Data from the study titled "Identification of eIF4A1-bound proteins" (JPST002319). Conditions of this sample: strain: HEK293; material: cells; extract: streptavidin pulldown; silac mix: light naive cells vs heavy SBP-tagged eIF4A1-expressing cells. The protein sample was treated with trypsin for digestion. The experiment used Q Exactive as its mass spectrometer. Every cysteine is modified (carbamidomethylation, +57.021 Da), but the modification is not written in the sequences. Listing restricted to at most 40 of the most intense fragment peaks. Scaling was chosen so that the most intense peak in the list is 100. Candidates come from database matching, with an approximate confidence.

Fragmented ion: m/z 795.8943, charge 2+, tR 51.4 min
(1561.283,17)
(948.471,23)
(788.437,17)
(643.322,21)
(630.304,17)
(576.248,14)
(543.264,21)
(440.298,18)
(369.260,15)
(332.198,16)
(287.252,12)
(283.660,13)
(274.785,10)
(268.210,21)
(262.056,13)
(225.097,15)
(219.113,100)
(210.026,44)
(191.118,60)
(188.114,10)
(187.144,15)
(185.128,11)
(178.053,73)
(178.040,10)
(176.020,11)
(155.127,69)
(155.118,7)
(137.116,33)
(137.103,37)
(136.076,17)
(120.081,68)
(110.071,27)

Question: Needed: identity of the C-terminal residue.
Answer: Lysine, written K.

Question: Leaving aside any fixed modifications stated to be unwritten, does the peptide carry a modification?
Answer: Yes, specifically a heavy SILAC label on K14.

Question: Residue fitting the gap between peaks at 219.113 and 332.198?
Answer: The observed gap, 113.085, agrees with the residue mass of leucine or isoleucine (L/I), 113.084.

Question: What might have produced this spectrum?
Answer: AFLSSHCYNAATIK[+8.0142]
Assignment confidence: 0.99

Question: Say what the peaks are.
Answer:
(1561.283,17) unassigned
(948.471,23) y8+
(788.437,17) y7+
(643.322,21) b6+
(630.304,17) y11++
(576.248,14) b10++
(543.264,21) y9++
(440.298,18) y4+
(369.260,15) y3+
(332.198,16) b3+
(287.252,12) unassigned
(283.660,13) unassigned
(274.785,10) unassigned
(268.210,21) y2+
(262.056,13) unassigned
(225.097,15) internal SH
(219.113,100) b2+
(210.026,44) unassigned
(191.118,60) a2+
(188.114,10) unassigned
(187.144,15) unassigned
(185.128,11) unassigned
(178.053,73) unassigned
(178.040,10) unassigned
(176.020,11) unassigned
(155.127,69) y1+
(155.118,7) unassigned
(137.116,33) y1-H2O+
(137.103,37) unassigned
(136.076,17) Imm-Y
(120.081,68) Imm-F
(110.071,27) Imm-H